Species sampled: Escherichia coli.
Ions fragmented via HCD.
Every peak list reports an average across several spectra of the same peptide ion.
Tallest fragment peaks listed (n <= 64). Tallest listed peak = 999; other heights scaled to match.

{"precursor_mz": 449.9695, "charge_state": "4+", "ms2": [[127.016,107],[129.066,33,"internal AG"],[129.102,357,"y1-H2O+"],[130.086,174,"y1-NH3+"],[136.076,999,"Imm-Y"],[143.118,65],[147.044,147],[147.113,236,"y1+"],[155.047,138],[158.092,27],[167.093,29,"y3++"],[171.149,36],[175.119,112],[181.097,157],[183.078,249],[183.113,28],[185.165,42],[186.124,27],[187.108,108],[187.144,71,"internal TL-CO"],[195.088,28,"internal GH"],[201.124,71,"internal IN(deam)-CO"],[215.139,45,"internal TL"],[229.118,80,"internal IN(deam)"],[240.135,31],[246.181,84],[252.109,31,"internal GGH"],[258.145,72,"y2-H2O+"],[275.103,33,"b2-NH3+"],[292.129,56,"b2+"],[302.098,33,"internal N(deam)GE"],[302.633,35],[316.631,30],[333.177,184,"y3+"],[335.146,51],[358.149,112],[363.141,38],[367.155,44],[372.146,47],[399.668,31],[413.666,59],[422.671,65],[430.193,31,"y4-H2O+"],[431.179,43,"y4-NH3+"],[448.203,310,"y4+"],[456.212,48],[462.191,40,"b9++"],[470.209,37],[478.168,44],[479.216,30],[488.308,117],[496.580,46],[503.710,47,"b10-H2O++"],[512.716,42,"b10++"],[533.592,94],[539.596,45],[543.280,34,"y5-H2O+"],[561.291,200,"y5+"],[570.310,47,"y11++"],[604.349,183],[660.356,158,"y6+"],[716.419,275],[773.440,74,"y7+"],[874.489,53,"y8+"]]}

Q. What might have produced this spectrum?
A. YQGGHN(deam)AGHTLVIN(deam)GEK
Posterior probability: 0.99